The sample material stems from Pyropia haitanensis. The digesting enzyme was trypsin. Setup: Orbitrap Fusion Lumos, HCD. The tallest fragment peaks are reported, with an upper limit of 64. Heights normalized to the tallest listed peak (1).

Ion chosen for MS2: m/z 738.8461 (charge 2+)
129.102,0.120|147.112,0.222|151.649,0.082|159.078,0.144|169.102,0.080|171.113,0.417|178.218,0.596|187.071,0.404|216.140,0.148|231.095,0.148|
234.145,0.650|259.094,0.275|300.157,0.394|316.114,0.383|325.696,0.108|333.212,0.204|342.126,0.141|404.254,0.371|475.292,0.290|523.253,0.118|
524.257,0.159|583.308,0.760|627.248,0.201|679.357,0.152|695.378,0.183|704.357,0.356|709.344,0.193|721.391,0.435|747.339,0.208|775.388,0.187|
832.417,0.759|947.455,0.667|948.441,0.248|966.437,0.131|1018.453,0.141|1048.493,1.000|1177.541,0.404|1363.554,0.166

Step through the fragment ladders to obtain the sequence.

Given a precursor m/z of 738.8461 and a charge of 2+, the neutral mass equals 1475.678 Da.

y ions: C-terminus first, starting mass water plus a proton (19.018):
y1 147.112: +128.094 = K
y2 234.145: +87.033 = S
y3 333.212: +99.067 = V
y4 404.254: +71.042 = A
y5 475.292: +71.038 = A
y7 704.357: +229.065 = a gap that fits D + N (order open)
y8 775.388: +71.031 = A
y9 832.417: +57.029 = G
y10 947.455: +115.038 = D
y11 1048.493: +101.038 = T
y12 1177.541: +129.048 = E
From the last y ion up to MH+: 299.14 = a gap that fits L/I + W (order open)

We read the b series from the N-terminus, starting from a proton (1.007):
b2 171.113: +170.106 = a gap that fits A + V, or G + L/I (order open)
b3 300.157: +129.044 = E

The steps fix <170.106>EETDGA<229.065>AAVSK, where a mass stands for residues that they leave open.

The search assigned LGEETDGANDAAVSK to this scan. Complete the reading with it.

170.106 = LG (calculated 170.106)
229.065 = ND (calculated 229.070)
The whole peptide comes to 1475.674 Da, against 1475.678 measured.

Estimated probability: 99%
Fragment ions: y1 +K at 147.112, y2 +S at 234.145, y3 +V at 333.212, y4 +A at 404.254, y5 +A at 475.292, y7 +ND at 704.357, y8 +A at 775.388, y9 +G at 832.417, y10 +D at 947.455, y11 +T at 1048.493, y12 +E at 1177.541, b2 +LG at 171.113, b3 +E at 300.157, y1-18 at 129.102, internal GE-28 at 159.078, internal GE at 187.071, internal EE at 259.094, internal GEE at 316.114